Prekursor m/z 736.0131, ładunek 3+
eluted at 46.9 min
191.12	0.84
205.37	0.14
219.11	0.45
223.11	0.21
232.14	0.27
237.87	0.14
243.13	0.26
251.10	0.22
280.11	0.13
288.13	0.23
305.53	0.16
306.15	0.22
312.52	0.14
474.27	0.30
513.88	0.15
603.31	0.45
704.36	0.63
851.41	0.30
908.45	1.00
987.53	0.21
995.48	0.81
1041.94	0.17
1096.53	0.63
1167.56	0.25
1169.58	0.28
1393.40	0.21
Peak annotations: a2 (191.12); b2 (219.11); int SY-CO (223.11); y2 (232.14); int EL (243.13); int SY (251.10); b3-H2O (288.13); b3 (306.15); y4 (474.27); y5 (603.31); y6 (704.36); y8 (908.45); y9 (995.48); y10 (1096.53); y11 (1167.56)
Call: AFSYAELEQATSGFTEELGR (99%)
Modifications: none
Molecular formula: C97H144N24O35
Monoisotopic mass: 2205.0226 Da
Intensity explained: 77%
Bond coverage: 10 of 19
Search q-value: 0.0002
Observed mass: 2205.017 Da
Order taken from the database: A1-F2, Y4-Q9, G13-F14, E17-L18, G19-R20

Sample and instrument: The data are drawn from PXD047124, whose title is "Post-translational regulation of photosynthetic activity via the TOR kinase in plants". Sample source (organism): Nicotiana benthamiana. Conditions of this sample: material: leaf; treatment: biotin labelling; extract: streptavidin enrichment of biotinylated proteins. The protease here was trypsin. The instrument in this experiment was Q Exactive; ions were fragmented by HCD.